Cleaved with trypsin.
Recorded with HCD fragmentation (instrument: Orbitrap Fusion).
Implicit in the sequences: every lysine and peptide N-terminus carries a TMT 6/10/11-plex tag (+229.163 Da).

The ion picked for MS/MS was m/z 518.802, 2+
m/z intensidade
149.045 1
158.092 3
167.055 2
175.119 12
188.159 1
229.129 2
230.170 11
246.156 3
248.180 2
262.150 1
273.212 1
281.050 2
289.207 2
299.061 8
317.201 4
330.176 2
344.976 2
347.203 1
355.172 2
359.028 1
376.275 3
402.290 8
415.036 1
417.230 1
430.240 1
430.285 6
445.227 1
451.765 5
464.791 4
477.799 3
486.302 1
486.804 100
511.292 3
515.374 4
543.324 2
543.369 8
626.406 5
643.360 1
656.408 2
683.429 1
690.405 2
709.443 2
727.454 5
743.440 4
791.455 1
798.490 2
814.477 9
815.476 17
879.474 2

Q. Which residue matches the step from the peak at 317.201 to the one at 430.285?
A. The interval measures 113.084 and matches leucine or isoleucine (L/I), residue mass 113.084.

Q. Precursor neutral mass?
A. Applying (m/z − 1.00728) × 2 yields 1035.589 Da.

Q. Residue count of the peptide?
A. Length: 7 residues.

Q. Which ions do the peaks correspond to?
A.
175.119	y1 +R
246.156	y2 +A
347.203	y3 +T
317.201	b1 +S
430.285	b2 +I
543.369	b3 +L
690.405	b4 +M(ox)
791.455	b5 +T
158.092	y1-NH3
229.129	y2-NH3
330.176	y3-NH3
430.240	y4-CH4SO
543.324	y5-CH4SO
656.408	y6-CH4SO
626.406	b4-CH4SO
727.454	b5-CH4SO
798.490	b6-CH4SO
289.207	a1
402.290	a2
515.374	a3
486.804	prec-CH4SO 2+
230.170	intact tag

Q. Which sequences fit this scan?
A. SILM(ox)TAR
ID confidence: 99%

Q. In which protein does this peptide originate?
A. AT21115p (GstD9-RA, E4NKK7), residues 19 to 25; number of other genes with the same peptide: 1.